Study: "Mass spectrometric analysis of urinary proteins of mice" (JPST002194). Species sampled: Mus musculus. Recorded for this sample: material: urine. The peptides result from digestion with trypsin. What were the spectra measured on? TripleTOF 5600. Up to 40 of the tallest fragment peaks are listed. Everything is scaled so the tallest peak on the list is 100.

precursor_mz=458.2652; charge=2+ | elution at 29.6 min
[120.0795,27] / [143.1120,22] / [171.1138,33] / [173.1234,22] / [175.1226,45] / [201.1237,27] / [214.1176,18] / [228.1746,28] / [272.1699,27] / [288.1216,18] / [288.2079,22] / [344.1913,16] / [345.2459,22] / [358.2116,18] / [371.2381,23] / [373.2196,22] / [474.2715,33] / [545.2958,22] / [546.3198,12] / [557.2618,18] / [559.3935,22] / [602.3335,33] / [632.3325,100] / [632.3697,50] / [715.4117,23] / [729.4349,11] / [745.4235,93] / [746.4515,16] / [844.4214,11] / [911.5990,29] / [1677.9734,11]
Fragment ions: 175.12 [y(1) +R] | 474.27 [y(4) +EVA] | 545.30 [y(5) +A] | 632.33 [y(6) +S] | 745.42 [y(7) +L] | 373.22 [y(7)++] | 171.11 [b(2) +GL] | 371.24 [b(4) +LS] | 288.12 [int. SAE]
What it could be:
1) GLLSAEVAR	50%
2) AVLSSSVPR	30%